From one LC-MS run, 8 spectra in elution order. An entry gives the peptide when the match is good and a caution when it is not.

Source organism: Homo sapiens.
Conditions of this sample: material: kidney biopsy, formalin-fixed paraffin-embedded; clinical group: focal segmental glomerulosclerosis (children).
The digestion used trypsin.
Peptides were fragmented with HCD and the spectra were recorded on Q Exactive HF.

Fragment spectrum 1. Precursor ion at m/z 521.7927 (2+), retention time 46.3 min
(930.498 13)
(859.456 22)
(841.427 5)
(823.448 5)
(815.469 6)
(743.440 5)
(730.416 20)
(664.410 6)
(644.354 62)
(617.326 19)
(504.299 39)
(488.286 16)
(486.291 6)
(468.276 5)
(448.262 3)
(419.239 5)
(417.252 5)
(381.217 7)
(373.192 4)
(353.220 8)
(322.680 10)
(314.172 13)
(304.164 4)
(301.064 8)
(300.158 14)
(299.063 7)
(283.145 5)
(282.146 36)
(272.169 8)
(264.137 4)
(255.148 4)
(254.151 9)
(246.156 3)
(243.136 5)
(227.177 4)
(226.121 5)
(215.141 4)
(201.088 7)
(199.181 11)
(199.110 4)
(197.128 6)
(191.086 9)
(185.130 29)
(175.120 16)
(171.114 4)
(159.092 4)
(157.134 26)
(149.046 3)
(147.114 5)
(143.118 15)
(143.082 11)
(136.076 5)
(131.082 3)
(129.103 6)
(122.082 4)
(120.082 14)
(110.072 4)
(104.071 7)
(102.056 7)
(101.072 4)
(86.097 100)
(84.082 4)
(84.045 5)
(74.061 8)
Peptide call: (+27.99)-LGTVPQFPR [likely]
Annotation:
(930.498 13) = unassigned
(859.456 22) = unassigned
(841.427 5) = unassigned
(823.448 5) = unassigned
(815.469 6) = unassigned
(743.440 5) = unassigned
(730.416 20) = unassigned
(664.410 6) = unassigned
(644.354 62) = y5
(617.326 19) = unassigned
(504.299 39) = unassigned
(488.286 16) = unassigned
(486.291 6) = unassigned
(468.276 5) = unassigned
(448.262 3) = unassigned
(419.239 5) = y3
(417.252 5) = unassigned
(381.217 7) = b4-H2O
(373.192 4) = PQF internal
(353.220 8) = unassigned
(322.680 10) = y5^2
(314.172 13) = unassigned
(304.164 4) = unassigned
(301.064 8) = unassigned
(300.158 14) = b3
(299.063 7) = unassigned
(283.145 5) = unassigned
(282.146 36) = b3-H2O
(272.169 8) = y2
(264.137 4) = unassigned
(255.148 4) = y2-NH3
(254.151 9) = unassigned
(246.156 3) = unassigned
(243.136 5) = unassigned
(227.177 4) = unassigned
(226.121 5) = unassigned
(215.141 4) = unassigned
(201.088 7) = unassigned
(199.181 11) = unassigned
(199.110 4) = b2
(197.128 6) = unassigned
(191.086 9) = unassigned
(185.130 29) = unassigned
(175.120 16) = y1
(171.114 4) = a2
(159.092 4) = unassigned
(157.134 26) = unassigned
(149.046 3) = unassigned
(147.114 5) = unassigned
(143.118 15) = unassigned
(143.082 11) = unassigned
(136.076 5) = unassigned
(131.082 3) = unassigned
(129.103 6) = unassigned
(122.082 4) = unassigned
(120.082 14) = immonium F
(110.072 4) = unassigned
(104.071 7) = unassigned
(102.056 7) = unassigned
(101.072 4) = immonium Q
(86.097 100) = immonium L/I
(84.082 4) = unassigned
(84.045 5) = immonium Q-NH3
(74.061 8) = immonium T

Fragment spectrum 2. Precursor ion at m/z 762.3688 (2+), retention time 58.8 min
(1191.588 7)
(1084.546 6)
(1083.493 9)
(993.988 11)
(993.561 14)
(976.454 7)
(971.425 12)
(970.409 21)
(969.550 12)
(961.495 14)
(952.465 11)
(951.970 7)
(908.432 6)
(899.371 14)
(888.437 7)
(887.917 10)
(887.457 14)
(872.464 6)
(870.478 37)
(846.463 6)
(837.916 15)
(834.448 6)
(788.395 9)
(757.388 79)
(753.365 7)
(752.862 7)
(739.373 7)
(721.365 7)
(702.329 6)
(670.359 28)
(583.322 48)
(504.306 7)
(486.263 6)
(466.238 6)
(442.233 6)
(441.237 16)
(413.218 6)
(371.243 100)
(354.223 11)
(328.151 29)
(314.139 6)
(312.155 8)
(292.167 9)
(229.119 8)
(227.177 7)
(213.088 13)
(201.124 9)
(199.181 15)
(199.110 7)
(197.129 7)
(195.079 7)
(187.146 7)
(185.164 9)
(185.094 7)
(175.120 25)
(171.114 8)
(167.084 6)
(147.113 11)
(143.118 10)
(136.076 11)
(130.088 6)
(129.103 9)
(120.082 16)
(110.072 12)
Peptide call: (+27.99)-GLELIASENFC(+57.02)SR [probable]
Protein: Serine hydroxymethyltransferase, mitochondrial (SHMT2, P34897)
Annotation:
(1191.588 7) = unassigned
(1084.546 6) = b10-H2O
(1083.493 9) = y9
(993.988 11) = unassigned
(993.561 14) = unassigned
(976.454 7) = unassigned
(971.425 12) = unassigned
(970.409 21) = y8
(969.550 12) = unassigned
(961.495 14) = unassigned
(952.465 11) = unassigned
(951.970 7) = unassigned
(908.432 6) = unassigned
(899.371 14) = y7
(888.437 7) = unassigned
(887.917 10) = unassigned
(887.457 14) = unassigned
(872.464 6) = unassigned
(870.478 37) = unassigned
(846.463 6) = unassigned
(837.916 15) = unassigned
(834.448 6) = unassigned
(788.395 9) = unassigned
(757.388 79) = unassigned
(753.365 7) = precursor-H2O^2
(752.862 7) = unassigned
(739.373 7) = unassigned
(721.365 7) = unassigned
(702.329 6) = unassigned
(670.359 28) = unassigned
(583.322 48) = unassigned
(504.306 7) = unassigned
(486.263 6) = unassigned
(466.238 6) = unassigned
(442.233 6) = unassigned
(441.237 16) = b4
(413.218 6) = unassigned
(371.243 100) = unassigned
(354.223 11) = unassigned
(328.151 29) = b3
(314.139 6) = unassigned
(312.155 8) = unassigned
(292.167 9) = unassigned
(229.119 8) = unassigned
(227.177 7) = unassigned
(213.088 13) = unassigned
(201.124 9) = unassigned
(199.181 15) = unassigned
(199.110 7) = b2
(197.129 7) = unassigned
(195.079 7) = unassigned
(187.146 7) = unassigned
(185.164 9) = unassigned
(185.094 7) = unassigned
(175.120 25) = y1
(171.114 8) = a2
(167.084 6) = unassigned
(147.113 11) = unassigned
(143.118 10) = unassigned
(136.076 11) = unassigned
(130.088 6) = unassigned
(129.103 9) = unassigned
(120.082 16) = immonium F
(110.072 12) = unassigned

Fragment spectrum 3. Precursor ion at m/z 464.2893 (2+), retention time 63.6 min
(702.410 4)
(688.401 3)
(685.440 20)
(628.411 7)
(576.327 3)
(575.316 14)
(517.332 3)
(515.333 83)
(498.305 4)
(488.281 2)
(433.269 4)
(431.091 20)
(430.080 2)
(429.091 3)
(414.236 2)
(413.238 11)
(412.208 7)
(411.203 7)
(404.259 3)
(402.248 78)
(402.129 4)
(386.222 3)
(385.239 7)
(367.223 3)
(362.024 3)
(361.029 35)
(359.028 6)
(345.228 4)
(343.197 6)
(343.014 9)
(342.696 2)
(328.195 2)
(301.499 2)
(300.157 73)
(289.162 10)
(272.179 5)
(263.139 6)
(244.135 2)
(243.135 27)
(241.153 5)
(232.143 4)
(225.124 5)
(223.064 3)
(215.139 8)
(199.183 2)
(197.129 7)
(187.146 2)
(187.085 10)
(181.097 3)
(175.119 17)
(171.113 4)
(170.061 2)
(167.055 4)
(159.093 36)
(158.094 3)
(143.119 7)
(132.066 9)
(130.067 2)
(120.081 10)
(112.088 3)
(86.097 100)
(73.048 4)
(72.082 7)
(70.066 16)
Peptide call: (+27.99)-TLGILGLGR [possible]; or (+27.99)-TLGIIGLGR [unlikely]
Mass alone cannot separate the I and L versions.
Annotation (best match):
(702.410 4) = unassigned
(688.401 3) = unassigned
(685.440 20) = y7
(628.411 7) = y6
(576.327 3) = unassigned
(575.316 14) = unassigned
(517.332 3) = unassigned
(515.333 83) = y5
(498.305 4) = y5-NH3
(488.281 2) = unassigned
(433.269 4) = unassigned
(431.091 20) = unassigned
(430.080 2) = unassigned
(429.091 3) = unassigned
(414.236 2) = unassigned
(413.238 11) = b4
(412.208 7) = unassigned
(411.203 7) = unassigned
(404.259 3) = unassigned
(402.248 78) = y4
(402.129 4) = unassigned
(386.222 3) = unassigned
(385.239 7) = unassigned
(367.223 3) = unassigned
(362.024 3) = unassigned
(361.029 35) = unassigned
(359.028 6) = unassigned
(345.228 4) = y3
(343.197 6) = unassigned
(343.014 9) = unassigned
(342.696 2) = unassigned
(328.195 2) = y3-NH3
(301.499 2) = unassigned
(300.157 73) = b3
(289.162 10) = unassigned
(272.179 5) = unassigned
(263.139 6) = unassigned
(244.135 2) = unassigned
(243.135 27) = b2
(241.153 5) = unassigned
(232.143 4) = y2
(225.124 5) = b2-H2O
(223.064 3) = unassigned
(215.139 8) = a2
(199.183 2) = unassigned
(197.129 7) = unassigned
(187.146 2) = unassigned
(187.085 10) = unassigned
(181.097 3) = unassigned
(175.119 17) = y1
(171.113 4) = LG internal
(170.061 2) = unassigned
(167.055 4) = unassigned
(159.093 36) = unassigned
(158.094 3) = y1-NH3
(143.119 7) = LG-CO internal
(132.066 9) = unassigned
(130.067 2) = unassigned
(120.081 10) = unassigned
(112.088 3) = immonium R-NH3
(86.097 100) = immonium L/I
(73.048 4) = unassigned
(72.082 7) = unassigned
(70.066 16) = unassigned

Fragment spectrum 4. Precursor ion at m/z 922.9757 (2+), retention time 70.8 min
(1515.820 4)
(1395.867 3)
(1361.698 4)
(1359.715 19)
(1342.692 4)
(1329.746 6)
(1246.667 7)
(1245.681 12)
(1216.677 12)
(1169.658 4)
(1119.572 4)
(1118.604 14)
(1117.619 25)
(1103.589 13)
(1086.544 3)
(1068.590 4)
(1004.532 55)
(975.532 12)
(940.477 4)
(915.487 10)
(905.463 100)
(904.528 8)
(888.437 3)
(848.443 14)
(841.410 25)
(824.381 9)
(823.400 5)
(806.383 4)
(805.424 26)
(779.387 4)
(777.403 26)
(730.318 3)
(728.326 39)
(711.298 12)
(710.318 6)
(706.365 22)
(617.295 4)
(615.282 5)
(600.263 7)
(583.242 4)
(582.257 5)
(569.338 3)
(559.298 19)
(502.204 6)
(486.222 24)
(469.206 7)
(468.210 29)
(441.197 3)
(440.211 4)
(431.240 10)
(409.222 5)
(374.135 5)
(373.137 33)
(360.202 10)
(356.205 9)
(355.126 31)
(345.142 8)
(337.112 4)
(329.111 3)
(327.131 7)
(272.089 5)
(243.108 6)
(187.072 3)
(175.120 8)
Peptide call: (+27.99)-ENTLNQLVGAAFGAAGQR [probable]
Protein: Methylmalonate-semialdehyde/malonate-semialdehyde dehydrogenase [acylating], mitochondrial (ALDH6A1, Q02252)
Annotation:
(1515.820 4) = unassigned
(1395.867 3) = unassigned
(1361.698 4) = unassigned
(1359.715 19) = y14
(1342.692 4) = y14-NH3
(1329.746 6) = unassigned
(1246.667 7) = unassigned
(1245.681 12) = y13
(1216.677 12) = unassigned
(1169.658 4) = unassigned
(1119.572 4) = unassigned
(1118.604 14) = unassigned
(1117.619 25) = y12
(1103.589 13) = unassigned
(1086.544 3) = unassigned
(1068.590 4) = unassigned
(1004.532 55) = y11
(975.532 12) = unassigned
(940.477 4) = b8
(915.487 10) = unassigned
(905.463 100) = y10
(904.528 8) = unassigned
(888.437 3) = y10-NH3
(848.443 14) = y9
(841.410 25) = b7
(824.381 9) = b7-NH3
(823.400 5) = b7-H2O
(806.383 4) = unassigned
(805.424 26) = unassigned
(779.387 4) = unassigned
(777.403 26) = y8
(730.318 3) = unassigned
(728.326 39) = b6
(711.298 12) = b6-NH3
(710.318 6) = b6-H2O
(706.365 22) = y7
(617.295 4) = unassigned
(615.282 5) = unassigned
(600.263 7) = b5
(583.242 4) = b5-NH3
(582.257 5) = b5-H2O
(569.338 3) = unassigned
(559.298 19) = y6
(502.204 6) = unassigned
(486.222 24) = b4
(469.206 7) = unassigned
(468.210 29) = b4-H2O
(441.197 3) = unassigned
(440.211 4) = unassigned
(431.240 10) = y4
(409.222 5) = unassigned
(374.135 5) = unassigned
(373.137 33) = b3
(360.202 10) = y3
(356.205 9) = unassigned
(355.126 31) = b3-H2O
(345.142 8) = a3
(337.112 4) = unassigned
(329.111 3) = unassigned
(327.131 7) = unassigned
(272.089 5) = b2
(243.108 6) = NQ internal
(187.072 3) = unassigned
(175.120 8) = y1

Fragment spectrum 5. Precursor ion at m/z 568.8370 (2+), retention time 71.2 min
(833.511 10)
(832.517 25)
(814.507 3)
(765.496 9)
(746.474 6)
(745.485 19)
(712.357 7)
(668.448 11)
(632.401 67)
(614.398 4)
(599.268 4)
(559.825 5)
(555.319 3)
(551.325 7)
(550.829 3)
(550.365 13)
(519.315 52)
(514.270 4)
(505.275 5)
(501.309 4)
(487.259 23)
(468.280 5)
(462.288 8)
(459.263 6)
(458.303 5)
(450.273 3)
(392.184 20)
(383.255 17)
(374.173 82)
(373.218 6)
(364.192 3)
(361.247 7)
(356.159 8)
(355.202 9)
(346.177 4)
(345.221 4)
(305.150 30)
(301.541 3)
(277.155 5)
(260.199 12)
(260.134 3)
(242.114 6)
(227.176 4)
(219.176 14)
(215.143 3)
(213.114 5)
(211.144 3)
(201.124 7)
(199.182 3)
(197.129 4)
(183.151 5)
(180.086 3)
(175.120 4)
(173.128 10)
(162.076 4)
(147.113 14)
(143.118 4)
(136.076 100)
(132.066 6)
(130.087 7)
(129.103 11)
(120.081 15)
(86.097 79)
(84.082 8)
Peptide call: (+27.99)-LYSILGTTLK [probable]
Protein: WD repeat-containing protein 1 (WDR1, O75083)
Annotation:
(833.511 10) = unassigned
(832.517 25) = y8
(814.507 3) = y8-H2O
(765.496 9) = unassigned
(746.474 6) = unassigned
(745.485 19) = y7
(712.357 7) = unassigned
(668.448 11) = unassigned
(632.401 67) = y6
(614.398 4) = y6-H2O
(599.268 4) = unassigned
(559.825 5) = precursor-H2O^2
(555.319 3) = unassigned
(551.325 7) = unassigned
(550.829 3) = unassigned
(550.365 13) = unassigned
(519.315 52) = y5
(514.270 4) = unassigned
(505.275 5) = b4
(501.309 4) = y5-H2O
(487.259 23) = b4-H2O
(468.280 5) = unassigned
(462.288 8) = y4
(459.263 6) = unassigned
(458.303 5) = unassigned
(450.273 3) = unassigned
(392.184 20) = b3
(383.255 17) = unassigned
(374.173 82) = b3-H2O
(373.218 6) = unassigned
(364.192 3) = a3
(361.247 7) = y3
(356.159 8) = unassigned
(355.202 9) = unassigned
(346.177 4) = unassigned
(345.221 4) = unassigned
(305.150 30) = b2
(301.541 3) = unassigned
(277.155 5) = a2
(260.199 12) = y2
(260.134 3) = unassigned
(242.114 6) = unassigned
(227.176 4) = IL internal
(219.176 14) = unassigned
(215.143 3) = unassigned
(213.114 5) = unassigned
(211.144 3) = unassigned
(201.124 7) = SI internal
(199.182 3) = IL-CO internal
(197.129 4) = unassigned
(183.151 5) = unassigned
(180.086 3) = unassigned
(175.120 4) = unassigned
(173.128 10) = SI-CO internal
(162.076 4) = unassigned
(147.113 14) = y1
(143.118 4) = unassigned
(136.076 100) = immonium Y
(132.066 6) = unassigned
(130.087 7) = y1-NH3
(129.103 11) = y1-H2O
(120.081 15) = unassigned
(86.097 79) = immonium L/I
(84.082 8) = immonium K-NH3

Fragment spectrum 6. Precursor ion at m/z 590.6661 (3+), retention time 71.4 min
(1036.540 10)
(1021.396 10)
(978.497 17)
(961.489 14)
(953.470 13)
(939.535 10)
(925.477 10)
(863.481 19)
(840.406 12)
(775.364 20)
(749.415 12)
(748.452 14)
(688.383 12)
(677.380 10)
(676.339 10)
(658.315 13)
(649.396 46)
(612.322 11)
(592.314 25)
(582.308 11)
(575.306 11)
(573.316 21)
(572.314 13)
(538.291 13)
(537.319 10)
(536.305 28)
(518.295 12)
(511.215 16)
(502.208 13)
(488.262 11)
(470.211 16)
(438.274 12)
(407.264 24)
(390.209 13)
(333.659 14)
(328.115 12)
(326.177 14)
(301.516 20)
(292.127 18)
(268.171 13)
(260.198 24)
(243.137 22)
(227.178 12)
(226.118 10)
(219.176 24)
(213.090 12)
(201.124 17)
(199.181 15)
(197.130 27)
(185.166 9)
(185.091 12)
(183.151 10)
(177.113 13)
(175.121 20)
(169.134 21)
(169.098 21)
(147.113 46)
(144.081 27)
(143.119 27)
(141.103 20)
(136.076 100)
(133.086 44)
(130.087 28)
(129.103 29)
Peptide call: (+57.02)-APVILGSPDDVLEFLK [likely]
Annotation:
(1036.540 10) = unassigned
(1021.396 10) = unassigned
(978.497 17) = y8
(961.489 14) = y8-NH3
(953.470 13) = unassigned
(939.535 10) = unassigned
(925.477 10) = unassigned
(863.481 19) = y7
(840.406 12) = unassigned
(775.364 20) = unassigned
(749.415 12) = unassigned
(748.452 14) = y6
(688.383 12) = unassigned
(677.380 10) = unassigned
(676.339 10) = unassigned
(658.315 13) = unassigned
(649.396 46) = y5
(612.322 11) = unassigned
(592.314 25) = unassigned
(582.308 11) = unassigned
(575.306 11) = unassigned
(573.316 21) = unassigned
(572.314 13) = unassigned
(538.291 13) = y9^2
(537.319 10) = unassigned
(536.305 28) = y4
(518.295 12) = y4-H2O
(511.215 16) = unassigned
(502.208 13) = unassigned
(488.262 11) = unassigned
(470.211 16) = unassigned
(438.274 12) = b4
(407.264 24) = y3
(390.209 13) = unassigned
(333.659 14) = unassigned
(328.115 12) = PDD internal
(326.177 14) = unassigned
(301.516 20) = unassigned
(292.127 18) = unassigned
(268.171 13) = unassigned
(260.198 24) = y2
(243.137 22) = unassigned
(227.178 12) = unassigned
(226.118 10) = b2
(219.176 24) = unassigned
(213.090 12) = unassigned
(201.124 17) = unassigned
(199.181 15) = unassigned
(197.130 27) = unassigned
(185.166 9) = unassigned
(185.091 12) = unassigned
(183.151 10) = unassigned
(177.113 13) = unassigned
(175.121 20) = unassigned
(169.134 21) = unassigned
(169.098 21) = unassigned
(147.113 46) = y1
(144.081 27) = unassigned
(143.119 27) = unassigned
(141.103 20) = unassigned
(136.076 100) = unassigned
(133.086 44) = unassigned
(130.087 28) = y1-NH3
(129.103 29) = y1-H2O

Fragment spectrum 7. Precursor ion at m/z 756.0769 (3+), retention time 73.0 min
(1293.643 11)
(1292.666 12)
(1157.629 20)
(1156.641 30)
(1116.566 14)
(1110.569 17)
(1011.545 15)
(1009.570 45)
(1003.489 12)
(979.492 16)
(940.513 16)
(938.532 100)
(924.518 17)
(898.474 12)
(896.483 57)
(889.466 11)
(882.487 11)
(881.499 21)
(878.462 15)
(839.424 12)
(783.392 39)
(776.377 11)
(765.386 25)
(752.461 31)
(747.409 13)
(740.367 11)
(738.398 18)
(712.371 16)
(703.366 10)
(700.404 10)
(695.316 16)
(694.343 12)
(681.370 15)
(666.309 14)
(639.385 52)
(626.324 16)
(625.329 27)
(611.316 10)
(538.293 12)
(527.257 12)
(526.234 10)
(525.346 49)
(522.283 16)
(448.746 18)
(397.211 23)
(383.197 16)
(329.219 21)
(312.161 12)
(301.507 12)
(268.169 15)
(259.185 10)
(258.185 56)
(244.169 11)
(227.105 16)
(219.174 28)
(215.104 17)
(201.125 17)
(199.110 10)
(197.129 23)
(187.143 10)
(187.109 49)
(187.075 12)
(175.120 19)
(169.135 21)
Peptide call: no reliable match

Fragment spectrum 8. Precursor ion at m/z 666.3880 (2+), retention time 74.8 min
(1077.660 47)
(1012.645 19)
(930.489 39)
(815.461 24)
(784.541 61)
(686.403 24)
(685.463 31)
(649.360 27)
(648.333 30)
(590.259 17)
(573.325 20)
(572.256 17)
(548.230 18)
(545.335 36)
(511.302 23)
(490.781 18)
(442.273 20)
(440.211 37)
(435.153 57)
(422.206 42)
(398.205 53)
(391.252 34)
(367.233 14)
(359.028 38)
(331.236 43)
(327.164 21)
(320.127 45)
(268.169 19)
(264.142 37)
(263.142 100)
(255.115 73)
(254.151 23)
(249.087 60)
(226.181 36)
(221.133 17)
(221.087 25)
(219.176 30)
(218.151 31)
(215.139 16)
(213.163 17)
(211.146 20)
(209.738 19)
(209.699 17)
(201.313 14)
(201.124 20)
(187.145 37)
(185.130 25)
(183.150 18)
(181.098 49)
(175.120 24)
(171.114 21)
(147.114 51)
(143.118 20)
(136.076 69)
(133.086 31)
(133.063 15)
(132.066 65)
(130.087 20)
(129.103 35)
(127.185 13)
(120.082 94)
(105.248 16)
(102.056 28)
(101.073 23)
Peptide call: (+27.99)-GYADIVQLLLAK [probable]
Protein: Osteoclast-stimulating factor 1 (OSTF1, Q92882)
Annotation:
(1077.660 47) = unassigned
(1012.645 19) = y9
(930.489 39) = unassigned
(815.461 24) = unassigned
(784.541 61) = unassigned
(686.403 24) = unassigned
(685.463 31) = y6
(649.360 27) = unassigned
(648.333 30) = unassigned
(590.259 17) = unassigned
(573.325 20) = unassigned
(572.256 17) = unassigned
(548.230 18) = unassigned
(545.335 36) = unassigned
(511.302 23) = unassigned
(490.781 18) = unassigned
(442.273 20) = unassigned
(440.211 37) = unassigned
(435.153 57) = b4
(422.206 42) = unassigned
(398.205 53) = unassigned
(391.252 34) = unassigned
(367.233 14) = unassigned
(359.028 38) = unassigned
(331.236 43) = y3
(327.164 21) = unassigned
(320.127 45) = b3
(268.169 19) = unassigned
(264.142 37) = unassigned
(263.142 100) = unassigned
(255.115 73) = unassigned
(254.151 23) = unassigned
(249.087 60) = b2
(226.181 36) = unassigned
(221.133 17) = unassigned
(221.087 25) = unassigned
(219.176 30) = unassigned
(218.151 31) = y2
(215.139 16) = unassigned
(213.163 17) = unassigned
(211.146 20) = unassigned
(209.738 19) = unassigned
(209.699 17) = unassigned
(201.313 14) = unassigned
(201.124 20) = y2-NH3
(187.145 37) = unassigned
(185.130 25) = unassigned
(183.150 18) = unassigned
(181.098 49) = unassigned
(175.120 24) = unassigned
(171.114 21) = unassigned
(147.114 51) = y1
(143.118 20) = unassigned
(136.076 69) = immonium Y
(133.086 31) = unassigned
(133.063 15) = unassigned
(132.066 65) = unassigned
(130.087 20) = y1-NH3
(129.103 35) = y1-H2O
(127.185 13) = unassigned
(120.082 94) = unassigned
(105.248 16) = unassigned
(102.056 28) = unassigned
(101.073 23) = immonium Q